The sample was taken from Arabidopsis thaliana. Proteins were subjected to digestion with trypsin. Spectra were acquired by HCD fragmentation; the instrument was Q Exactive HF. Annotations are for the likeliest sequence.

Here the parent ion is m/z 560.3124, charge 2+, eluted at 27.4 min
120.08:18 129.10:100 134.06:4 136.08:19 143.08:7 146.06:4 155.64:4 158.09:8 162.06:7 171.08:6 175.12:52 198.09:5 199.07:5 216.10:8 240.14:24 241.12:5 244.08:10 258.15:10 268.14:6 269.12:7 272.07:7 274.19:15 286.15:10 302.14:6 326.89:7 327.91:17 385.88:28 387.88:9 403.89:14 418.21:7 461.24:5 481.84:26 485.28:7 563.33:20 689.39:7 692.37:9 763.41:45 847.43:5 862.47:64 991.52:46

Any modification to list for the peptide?
None to report.

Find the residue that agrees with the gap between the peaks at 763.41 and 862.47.
The residue mass of valine (V) is 99.07, which matches the gap of 99.06.

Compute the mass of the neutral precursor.
(m/z − 1.00728) × 2 = 1118.610 Da.

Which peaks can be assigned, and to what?
m/z 175.12: y1 +R
m/z 563.33: y4 +FIQ
m/z 692.37: y5 +E
m/z 763.41: y6 +A
m/z 862.47: y7 +V
m/z 991.52: y8 +E
m/z 258.15: b2 +KE
m/z 158.09: y1-NH3
m/z 286.15: y2-NH3
m/z 240.14: b2-H2O
m/z 241.12: b2-NH3
m/z 120.08: Imm-F

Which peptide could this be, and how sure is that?
KEVAEFIQR
ID confidence: 99%
Other possibilities: none

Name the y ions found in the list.
y1, y4, y5, y6, y7 and y8.

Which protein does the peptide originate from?
Glutamate--glyoxylate aminotransferase 1 (GGAT1, Q9LR30), residues 114 to 122.